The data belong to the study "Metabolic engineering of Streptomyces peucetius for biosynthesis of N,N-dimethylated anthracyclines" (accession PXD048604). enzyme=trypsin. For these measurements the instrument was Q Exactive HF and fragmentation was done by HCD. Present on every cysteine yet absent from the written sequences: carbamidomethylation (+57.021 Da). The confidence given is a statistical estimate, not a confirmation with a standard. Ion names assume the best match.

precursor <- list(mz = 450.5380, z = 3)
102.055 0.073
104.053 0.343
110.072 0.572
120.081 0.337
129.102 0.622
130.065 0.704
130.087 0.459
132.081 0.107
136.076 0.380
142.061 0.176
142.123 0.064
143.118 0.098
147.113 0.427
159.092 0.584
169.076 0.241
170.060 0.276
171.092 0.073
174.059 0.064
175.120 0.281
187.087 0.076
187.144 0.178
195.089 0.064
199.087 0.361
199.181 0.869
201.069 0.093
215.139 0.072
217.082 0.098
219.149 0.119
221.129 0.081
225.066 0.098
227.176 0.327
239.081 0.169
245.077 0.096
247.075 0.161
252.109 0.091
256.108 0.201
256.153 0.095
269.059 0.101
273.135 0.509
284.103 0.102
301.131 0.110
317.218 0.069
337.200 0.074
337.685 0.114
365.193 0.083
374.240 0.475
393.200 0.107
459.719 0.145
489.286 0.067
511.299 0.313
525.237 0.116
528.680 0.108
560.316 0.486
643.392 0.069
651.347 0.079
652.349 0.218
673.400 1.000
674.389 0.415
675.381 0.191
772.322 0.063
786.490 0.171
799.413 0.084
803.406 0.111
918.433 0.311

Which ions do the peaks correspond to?
y1 +K = 147.113, y3 +GL = 317.218, y4 +G = 374.240, y5 +H = 511.299, y5++ = 256.153, y6++ +Y = 337.685, y7 +E = 803.406, y8 +D = 918.433, y8++ = 459.719, y9++ +M = 525.237, b2 +NW = 301.131, y1-H2O = 129.102, y1-NH3 = 130.087, y7-H2O++ = 393.200, b2-NH3 = 284.103, a2 = 273.135, internal HGG = 252.109, internal HGGL = 365.193, imm. E = 102.055, imm. M = 104.053, imm. H = 110.072, imm. Y = 136.076, imm. W = 159.092

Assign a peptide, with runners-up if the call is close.
NWMDEYHGGLK
ID confidence: near certain

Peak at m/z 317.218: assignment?
Ion y3 is the peak at m/z 317.218: the last 3 residues (GLK), charge 1+.

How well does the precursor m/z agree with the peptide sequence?
From the calculated m/z, 450.5363, an error of +3.8 ppm follows.